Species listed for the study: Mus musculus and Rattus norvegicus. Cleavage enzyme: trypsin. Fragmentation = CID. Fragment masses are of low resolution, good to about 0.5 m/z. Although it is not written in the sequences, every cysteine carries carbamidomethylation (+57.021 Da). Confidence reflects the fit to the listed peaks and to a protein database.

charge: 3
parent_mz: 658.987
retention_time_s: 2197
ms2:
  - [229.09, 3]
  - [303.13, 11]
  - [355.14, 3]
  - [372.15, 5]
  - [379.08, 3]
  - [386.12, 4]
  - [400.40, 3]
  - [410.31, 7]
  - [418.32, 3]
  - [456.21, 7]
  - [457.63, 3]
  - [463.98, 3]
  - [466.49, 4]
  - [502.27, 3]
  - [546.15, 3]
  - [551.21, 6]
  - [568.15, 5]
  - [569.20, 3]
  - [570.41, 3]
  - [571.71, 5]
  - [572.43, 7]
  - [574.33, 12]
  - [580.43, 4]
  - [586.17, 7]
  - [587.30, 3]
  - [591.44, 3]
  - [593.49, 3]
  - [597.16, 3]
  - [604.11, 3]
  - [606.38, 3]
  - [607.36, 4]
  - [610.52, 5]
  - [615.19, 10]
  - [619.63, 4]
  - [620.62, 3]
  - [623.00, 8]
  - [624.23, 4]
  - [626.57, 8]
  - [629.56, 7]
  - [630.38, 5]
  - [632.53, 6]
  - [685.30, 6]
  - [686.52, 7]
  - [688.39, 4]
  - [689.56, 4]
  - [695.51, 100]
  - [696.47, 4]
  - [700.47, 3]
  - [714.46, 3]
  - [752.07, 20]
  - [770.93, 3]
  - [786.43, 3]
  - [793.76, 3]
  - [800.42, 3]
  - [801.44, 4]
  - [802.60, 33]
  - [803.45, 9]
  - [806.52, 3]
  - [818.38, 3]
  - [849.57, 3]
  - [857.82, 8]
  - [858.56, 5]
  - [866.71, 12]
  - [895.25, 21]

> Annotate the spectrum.
y_2 +KR (303.13), y_6 (700.47), y_13(2+) (695.51), y_14(2+) +L (752.07), y_15(2+) +T (802.60), y_16(2+) +Q (866.71), y_17(2+) +G (895.25), b_3 +WGQ (372.15), b_5 +TL (586.17), b_5 M+1 (587.30)

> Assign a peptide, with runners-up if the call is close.
WGQTLPTTSSTDEGNPKR
Confidence: firm
Competing matches: none in contention

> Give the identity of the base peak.
The peak at m/z 695.51 is y_13(2+): the last 13 residues (PTTSSTDEGNPKR), charge 2+.

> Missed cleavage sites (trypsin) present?
No cut occurred after K17, so the count is 1.